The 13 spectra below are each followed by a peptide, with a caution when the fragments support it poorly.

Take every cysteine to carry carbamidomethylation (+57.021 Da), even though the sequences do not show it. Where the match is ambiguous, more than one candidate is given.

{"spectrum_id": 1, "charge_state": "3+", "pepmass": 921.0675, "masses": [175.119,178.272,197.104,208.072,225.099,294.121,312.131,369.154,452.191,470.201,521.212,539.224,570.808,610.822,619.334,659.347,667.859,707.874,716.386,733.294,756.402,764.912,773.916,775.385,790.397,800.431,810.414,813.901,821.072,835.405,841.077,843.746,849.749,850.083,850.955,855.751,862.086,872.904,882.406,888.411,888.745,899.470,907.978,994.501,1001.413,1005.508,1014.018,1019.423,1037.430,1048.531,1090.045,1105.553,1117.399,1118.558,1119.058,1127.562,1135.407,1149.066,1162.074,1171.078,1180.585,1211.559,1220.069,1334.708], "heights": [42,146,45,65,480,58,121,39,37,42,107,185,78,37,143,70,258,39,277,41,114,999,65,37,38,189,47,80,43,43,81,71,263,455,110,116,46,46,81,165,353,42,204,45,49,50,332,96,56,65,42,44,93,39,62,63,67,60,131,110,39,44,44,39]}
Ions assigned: 175.119 y1; 197.104 a2; 225.099 b2; 294.121 b3-H2O; 312.131 b3; 369.154 b4; 452.191 b5-H2O; 470.201 b5; 539.224 b6-H3PO4; 570.808 y10-H3PO4 2+; 619.334 y11-H3PO4 2+; 667.859 y12-H3PO4 2+; 716.386 y13-H3PO4 2+; 764.912 y14-H3PO4 2+; 790.397 y7-H3PO4; 800.431 y15-H3PO4 2+; 813.901 y14 2+; 850.955 y16-H3PO4 2+; 888.411 precursor-H3PO4 3+; 888.745 precursor-H3PO4 3+ isotope; 907.978 y17-H3PO4 2+; 1014.018 y19-H3PO4 2+; 1037.430 b11-H3PO4; 1117.399 b11-H2O; 1135.407 b11; 1220.069 y23-H3PO4 2+; 1334.708 y12-H3PO4
Likeliest peptide: SHSGTS[+79.9663]PDNTAPPPPPPRPQPS[+79.9663]HSR (tentative, 55%); SHSGTS[+79.9663]PDNTAPPPPPPRPQPSHS[+79.9663]R (tentative, 40%)
Positional isomers that this scan does not fully resolve.

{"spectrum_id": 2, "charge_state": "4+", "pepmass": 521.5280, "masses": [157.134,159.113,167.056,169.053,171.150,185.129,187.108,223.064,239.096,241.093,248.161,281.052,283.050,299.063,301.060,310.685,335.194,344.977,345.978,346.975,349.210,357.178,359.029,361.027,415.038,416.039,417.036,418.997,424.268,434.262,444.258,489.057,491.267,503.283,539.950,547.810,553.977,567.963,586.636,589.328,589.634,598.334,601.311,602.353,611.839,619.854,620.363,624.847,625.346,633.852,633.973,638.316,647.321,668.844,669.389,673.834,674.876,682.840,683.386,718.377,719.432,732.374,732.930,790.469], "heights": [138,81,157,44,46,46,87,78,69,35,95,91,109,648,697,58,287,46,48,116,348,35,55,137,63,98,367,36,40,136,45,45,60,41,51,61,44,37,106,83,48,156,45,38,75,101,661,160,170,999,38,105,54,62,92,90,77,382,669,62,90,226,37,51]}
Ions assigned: 159.113 internal VS-CO; 187.108 internal VS; 248.161 y2; 310.685 y6 2+; 335.194 y3; 434.262 y4; 491.267 b8-H3PO4 2+; 503.283 y5-H2O; 547.810 b9-H3PO4 2+; 598.334 b10-H3PO4 2+; 602.353 y6-H2O; 620.363 y6; 633.852 b11-H3PO4 2+; 638.316 b10-H2O 2+; 647.321 b10 2+; 673.834 b11-H2O 2+; 682.840 b11 2+; 683.386 b12-H3PO4 2+; 719.432 y7; 732.374 b12 2+; 790.469 y8
Likeliest peptide: NLRKS[+79.9663]REDLTAVVSVSTK (firm, 98%)
Modifications: phosphorylation on S5
Molecular formula: C84H152N27O32P
Calculated mass: 2082.0834 Da
Matched intensity: 47%

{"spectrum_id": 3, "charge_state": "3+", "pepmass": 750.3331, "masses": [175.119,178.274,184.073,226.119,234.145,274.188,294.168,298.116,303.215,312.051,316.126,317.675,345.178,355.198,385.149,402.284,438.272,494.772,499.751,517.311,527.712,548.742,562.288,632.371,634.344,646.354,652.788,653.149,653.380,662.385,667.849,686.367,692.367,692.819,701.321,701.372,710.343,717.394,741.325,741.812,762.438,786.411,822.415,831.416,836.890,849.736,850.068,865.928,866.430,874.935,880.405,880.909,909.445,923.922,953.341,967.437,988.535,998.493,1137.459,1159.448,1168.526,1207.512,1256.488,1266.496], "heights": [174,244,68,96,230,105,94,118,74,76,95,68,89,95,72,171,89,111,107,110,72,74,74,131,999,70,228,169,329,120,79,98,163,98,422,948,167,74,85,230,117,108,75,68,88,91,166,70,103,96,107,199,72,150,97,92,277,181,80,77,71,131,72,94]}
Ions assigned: none made
Likeliest peptide: no reliable match

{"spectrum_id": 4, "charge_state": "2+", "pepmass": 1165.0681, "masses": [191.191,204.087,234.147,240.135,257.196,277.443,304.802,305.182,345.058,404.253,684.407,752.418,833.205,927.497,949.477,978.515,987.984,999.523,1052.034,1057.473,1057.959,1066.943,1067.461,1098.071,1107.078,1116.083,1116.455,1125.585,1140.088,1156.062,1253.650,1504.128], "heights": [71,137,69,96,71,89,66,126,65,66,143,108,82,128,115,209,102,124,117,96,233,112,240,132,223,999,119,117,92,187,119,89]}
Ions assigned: none made
Likeliest peptide: unassigned

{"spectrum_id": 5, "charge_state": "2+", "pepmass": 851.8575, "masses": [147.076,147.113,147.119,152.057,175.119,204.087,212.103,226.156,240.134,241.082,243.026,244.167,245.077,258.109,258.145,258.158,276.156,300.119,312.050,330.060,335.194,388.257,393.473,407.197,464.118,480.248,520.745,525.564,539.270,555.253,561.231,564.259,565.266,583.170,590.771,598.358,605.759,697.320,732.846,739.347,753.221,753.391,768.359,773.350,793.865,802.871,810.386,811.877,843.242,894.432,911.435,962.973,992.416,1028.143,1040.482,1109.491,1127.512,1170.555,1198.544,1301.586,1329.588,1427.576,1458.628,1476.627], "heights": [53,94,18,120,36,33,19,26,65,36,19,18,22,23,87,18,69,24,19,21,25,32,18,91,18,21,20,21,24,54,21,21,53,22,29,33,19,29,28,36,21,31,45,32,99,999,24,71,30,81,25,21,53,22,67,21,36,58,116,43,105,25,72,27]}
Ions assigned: none made
Likeliest peptide: no peptide assigned

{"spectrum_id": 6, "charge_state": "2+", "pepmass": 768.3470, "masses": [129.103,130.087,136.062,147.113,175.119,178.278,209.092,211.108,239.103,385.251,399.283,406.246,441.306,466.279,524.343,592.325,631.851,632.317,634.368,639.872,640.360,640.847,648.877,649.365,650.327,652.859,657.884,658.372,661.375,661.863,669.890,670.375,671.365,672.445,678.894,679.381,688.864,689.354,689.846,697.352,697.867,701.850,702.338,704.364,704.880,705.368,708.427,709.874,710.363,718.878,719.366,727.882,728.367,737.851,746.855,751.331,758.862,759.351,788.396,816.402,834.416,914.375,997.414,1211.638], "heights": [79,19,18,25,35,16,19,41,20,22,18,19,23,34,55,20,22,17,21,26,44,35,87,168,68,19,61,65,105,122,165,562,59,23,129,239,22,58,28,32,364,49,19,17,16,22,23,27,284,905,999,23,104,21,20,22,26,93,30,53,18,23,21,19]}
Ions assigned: 175.119 y1; 441.306 b3; 524.343 b4-H3PO4; 632.317 y5-H2O; 650.327 y5; 702.338 b5-NH3; 719.366 b5; 759.351 precursor-H2O 2+; 788.396 b6-H3PO4; 816.402 y7-H3PO4; 914.375 y7; 997.414 y8-H3PO4
Likeliest peptide: RKRT[+79.9663]PS[+79.9663]PSYQR (good, 85%); RKRT[+79.9663]PSPS[+79.9663]YQR (speculative, 10%)
Positional isomers that this scan does not fully resolve.
Modifications: phosphorylation on T4 and phosphorylation on S6
Molecular formula: C58H100N22O23P2
Calculated mass: 1534.6807 Da
Matched intensity: 25%

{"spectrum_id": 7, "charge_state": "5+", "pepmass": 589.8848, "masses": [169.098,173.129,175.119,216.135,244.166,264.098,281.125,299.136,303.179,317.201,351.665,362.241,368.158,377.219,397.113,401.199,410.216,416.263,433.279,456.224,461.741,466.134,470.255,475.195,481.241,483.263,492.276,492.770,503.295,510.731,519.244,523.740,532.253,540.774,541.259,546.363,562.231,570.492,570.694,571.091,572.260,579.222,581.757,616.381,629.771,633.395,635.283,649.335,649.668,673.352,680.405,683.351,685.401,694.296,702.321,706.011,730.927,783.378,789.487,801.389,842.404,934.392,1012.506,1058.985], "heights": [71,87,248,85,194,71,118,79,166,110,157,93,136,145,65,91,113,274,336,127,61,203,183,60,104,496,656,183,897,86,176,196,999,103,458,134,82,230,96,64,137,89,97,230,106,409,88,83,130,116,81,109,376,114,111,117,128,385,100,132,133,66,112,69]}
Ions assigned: none made
Likeliest peptide: unknown

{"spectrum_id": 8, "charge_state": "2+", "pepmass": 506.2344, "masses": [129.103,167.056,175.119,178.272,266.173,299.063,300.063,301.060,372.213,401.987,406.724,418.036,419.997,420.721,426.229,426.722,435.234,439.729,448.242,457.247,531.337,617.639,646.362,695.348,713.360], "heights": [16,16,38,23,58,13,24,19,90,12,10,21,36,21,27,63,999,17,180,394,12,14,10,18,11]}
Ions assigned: 175.119 y1; 266.173 y4 2+; 372.213 y6 2+; 406.724 y7-H3PO4 2+; 457.247 precursor-H3PO4 2+; 531.337 y4; 646.362 y5
Likeliest peptide: TS[+79.9663]PDSLRR (good, 85%); T[+79.9663]SPDSLRR (speculative, 10%)
Positional isomers that this scan does not fully resolve.
Modifications: phosphorylation on S2
Molecular formula: C37H67N14O17P
Calculated mass: 1010.4546 Da
Matched intensity: 29%

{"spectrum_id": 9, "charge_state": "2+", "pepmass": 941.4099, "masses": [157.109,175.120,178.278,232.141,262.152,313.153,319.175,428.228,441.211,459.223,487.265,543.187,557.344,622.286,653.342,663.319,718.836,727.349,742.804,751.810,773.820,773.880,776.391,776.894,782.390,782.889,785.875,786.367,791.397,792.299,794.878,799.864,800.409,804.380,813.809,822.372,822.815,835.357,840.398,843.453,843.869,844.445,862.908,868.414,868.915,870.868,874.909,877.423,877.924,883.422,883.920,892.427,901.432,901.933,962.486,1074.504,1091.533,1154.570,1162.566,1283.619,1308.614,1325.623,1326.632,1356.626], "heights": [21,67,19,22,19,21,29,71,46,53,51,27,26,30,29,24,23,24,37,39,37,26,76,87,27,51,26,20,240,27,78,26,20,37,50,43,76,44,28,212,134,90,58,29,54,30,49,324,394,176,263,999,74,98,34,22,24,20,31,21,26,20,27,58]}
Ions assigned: 157.109 y1-H2O; 175.120 y1; 262.152 y2; 313.153 b3-H2O; 428.228 y4-H3PO4; 441.211 b4-H2O; 459.223 b4; 622.286 b5; 663.319 y11-H3PO4 2+; 718.836 b12-NH3 2+; 727.349 b12 2+; 791.397 y13-H3PO4 2+; 822.372 b7; 892.427 precursor-H3PO4 2+; 962.486 y8-H3PO4; 1091.533 y9-H3PO4; 1162.566 y10-H3PO4; 1325.623 y11-H3PO4; 1326.632 y11-H3PO4 isotope; 1356.626 b11
Likeliest peptide: SDKQYAENYTRPS[+79.9663]SR (fair, 80%); SDKQYAENYTRPSS[+79.9663]R (speculative, 10%); SDKQYAENYT[+79.9663]RPSSR (speculative, 5%)
Positional isomers that this scan does not fully resolve.

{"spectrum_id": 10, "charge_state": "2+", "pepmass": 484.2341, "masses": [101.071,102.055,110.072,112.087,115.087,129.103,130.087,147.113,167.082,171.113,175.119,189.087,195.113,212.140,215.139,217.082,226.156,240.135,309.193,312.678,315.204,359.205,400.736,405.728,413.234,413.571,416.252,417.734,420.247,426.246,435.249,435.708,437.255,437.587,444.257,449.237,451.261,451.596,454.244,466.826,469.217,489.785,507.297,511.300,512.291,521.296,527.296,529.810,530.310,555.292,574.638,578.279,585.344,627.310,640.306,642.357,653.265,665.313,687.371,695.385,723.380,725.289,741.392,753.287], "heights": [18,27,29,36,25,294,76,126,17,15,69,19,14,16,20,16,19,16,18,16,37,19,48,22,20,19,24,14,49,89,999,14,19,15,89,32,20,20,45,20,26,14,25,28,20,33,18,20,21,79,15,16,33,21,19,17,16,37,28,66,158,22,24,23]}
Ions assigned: none made
Likeliest peptide: no confident match

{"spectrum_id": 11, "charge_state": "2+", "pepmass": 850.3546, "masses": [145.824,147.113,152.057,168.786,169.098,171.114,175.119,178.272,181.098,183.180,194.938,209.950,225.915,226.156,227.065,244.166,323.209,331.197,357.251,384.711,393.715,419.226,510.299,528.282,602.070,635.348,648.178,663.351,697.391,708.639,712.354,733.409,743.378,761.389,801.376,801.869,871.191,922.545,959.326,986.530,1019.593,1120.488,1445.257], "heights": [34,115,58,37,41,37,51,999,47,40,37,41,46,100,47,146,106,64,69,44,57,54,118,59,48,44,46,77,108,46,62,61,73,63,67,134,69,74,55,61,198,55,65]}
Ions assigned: none made
Likeliest peptide: unassigned

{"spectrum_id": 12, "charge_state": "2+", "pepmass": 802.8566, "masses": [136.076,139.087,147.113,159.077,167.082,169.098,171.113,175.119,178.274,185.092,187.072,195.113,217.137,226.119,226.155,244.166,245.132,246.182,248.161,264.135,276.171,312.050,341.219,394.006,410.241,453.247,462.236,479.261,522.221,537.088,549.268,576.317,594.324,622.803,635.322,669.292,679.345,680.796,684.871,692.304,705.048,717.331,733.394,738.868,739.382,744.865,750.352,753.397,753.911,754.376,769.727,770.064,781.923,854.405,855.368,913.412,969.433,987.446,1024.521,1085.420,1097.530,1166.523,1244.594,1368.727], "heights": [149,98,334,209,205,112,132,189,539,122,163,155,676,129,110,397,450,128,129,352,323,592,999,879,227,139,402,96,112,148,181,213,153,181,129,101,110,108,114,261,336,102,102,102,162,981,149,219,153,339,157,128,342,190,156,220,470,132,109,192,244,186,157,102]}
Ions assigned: 136.076 imm(Y); 147.113 y1; 217.137 a2; 226.155 y2-H2O; 244.166 y2; 245.132 b2; 341.219 y3; 410.241 y4-H3PO4; 522.221 internal KDDY; 594.324 y6-H3PO4; 635.322 b5; 680.796 y11 2+; 692.304 y6; 750.352 b6; 855.368 y7; 913.412 b7; 987.446 y9-H3PO4; 1085.420 y9; 1166.523 b10-H3PO4
Likeliest peptide: MLFKDDYPSS[+79.9663]PPK (good, 95%)
Modifications: phosphorylation on S10
Molecular formula: C70H106N15O24PS
Calculated mass: 1603.6993 Da
Matched intensity: 33%

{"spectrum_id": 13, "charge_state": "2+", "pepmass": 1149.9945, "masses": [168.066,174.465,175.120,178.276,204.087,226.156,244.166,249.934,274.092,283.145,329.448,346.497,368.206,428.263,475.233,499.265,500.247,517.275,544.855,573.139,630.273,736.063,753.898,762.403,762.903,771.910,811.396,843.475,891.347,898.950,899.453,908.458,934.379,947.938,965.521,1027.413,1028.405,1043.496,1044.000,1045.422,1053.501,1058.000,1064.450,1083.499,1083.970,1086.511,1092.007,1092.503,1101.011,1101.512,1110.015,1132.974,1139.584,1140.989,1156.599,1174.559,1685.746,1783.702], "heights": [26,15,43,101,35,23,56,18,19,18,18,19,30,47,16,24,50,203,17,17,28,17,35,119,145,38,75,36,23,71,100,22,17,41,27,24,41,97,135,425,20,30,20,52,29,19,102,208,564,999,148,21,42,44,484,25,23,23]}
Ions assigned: none made
Likeliest peptide: unidentified

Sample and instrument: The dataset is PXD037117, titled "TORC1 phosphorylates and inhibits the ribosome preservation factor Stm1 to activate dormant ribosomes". Organisms in this study: Saccharomyces cerevisiae and Homo sapiens. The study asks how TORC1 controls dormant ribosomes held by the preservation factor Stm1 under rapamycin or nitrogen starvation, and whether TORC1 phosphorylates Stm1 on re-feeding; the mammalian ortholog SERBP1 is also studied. MS instrument: Orbitrap Fusion Lumos.